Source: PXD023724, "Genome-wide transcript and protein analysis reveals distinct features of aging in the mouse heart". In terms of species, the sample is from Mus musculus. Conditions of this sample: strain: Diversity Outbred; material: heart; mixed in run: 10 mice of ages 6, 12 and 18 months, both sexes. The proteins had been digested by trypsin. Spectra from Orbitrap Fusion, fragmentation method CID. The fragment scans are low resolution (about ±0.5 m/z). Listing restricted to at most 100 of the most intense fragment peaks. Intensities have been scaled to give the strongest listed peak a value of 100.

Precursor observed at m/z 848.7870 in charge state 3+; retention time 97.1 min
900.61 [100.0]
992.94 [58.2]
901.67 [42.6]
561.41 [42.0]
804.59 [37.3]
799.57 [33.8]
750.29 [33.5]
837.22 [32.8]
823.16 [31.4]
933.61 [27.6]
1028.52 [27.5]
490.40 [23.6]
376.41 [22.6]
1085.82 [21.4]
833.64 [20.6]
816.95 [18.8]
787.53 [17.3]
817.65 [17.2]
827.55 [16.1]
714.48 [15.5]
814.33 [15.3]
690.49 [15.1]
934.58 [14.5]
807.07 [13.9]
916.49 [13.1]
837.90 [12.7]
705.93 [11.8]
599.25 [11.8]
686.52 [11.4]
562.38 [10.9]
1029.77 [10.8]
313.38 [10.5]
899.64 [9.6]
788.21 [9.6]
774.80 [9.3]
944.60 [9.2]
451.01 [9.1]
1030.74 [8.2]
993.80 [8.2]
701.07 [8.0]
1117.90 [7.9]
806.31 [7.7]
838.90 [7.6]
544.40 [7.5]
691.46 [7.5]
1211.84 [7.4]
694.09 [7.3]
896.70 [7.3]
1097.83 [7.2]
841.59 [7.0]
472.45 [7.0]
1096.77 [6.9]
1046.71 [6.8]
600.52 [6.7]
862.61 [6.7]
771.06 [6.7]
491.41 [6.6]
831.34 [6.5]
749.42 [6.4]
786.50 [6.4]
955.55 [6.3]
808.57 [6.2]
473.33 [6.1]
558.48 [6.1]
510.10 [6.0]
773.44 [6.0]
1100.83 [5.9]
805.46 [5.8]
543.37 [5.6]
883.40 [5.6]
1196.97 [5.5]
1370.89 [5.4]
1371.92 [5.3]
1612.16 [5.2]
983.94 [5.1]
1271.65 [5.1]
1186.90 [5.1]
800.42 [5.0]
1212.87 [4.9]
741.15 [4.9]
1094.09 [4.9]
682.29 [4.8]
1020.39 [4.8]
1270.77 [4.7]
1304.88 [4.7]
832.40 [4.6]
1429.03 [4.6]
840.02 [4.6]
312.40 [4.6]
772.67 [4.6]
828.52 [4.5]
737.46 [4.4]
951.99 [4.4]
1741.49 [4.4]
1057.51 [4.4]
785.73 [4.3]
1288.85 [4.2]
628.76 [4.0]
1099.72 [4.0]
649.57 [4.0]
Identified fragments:
376.41	y1 +K(+229.16)
490.40	y2 +N
561.41	y3 +A
690.49	y4 +E
804.59	y5 +N
933.61	y6 +E
1046.71	y7 +L
774.80	y12++
823.16	y13++ +P
558.48	b4
686.52	b5 +Q
799.57	b6 +L
900.61	b7 +T
451.01	b7++
1096.77	b9 +PV
1211.84	b10 +D
714.48	b12++ +SE
750.29	b13++ +A
992.94	b17++
472.45	y2-H2O
544.40	y3-NH3
786.50	y5-H2O
787.53	y5-NH3
916.49	y6-NH3
1099.72	y8-H2O
1028.52	b18++ or y7-H2O
491.41	y2 iso1
562.38	y3 iso1
691.46	y4 iso1
800.42	b6 iso1
805.46	y5 iso1
901.67	b7 iso1
934.58	y6 iso1
1212.87	b10 iso1
Best candidate: (+229.16)-ASVAQLTPVDSEALENEANK(+229.16) (prob. 99%)
Monoisotopic mass: 2543.3485 Da; Error: -3.6 ppm; Intensity explained: 56%; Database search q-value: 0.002; Organism: Mus musculus; Precursor neutral mass: 2543.339 Da; Specificity: one end was not made by the enzyme; Order not fixed by the main ion series: A1-A4, S11-E12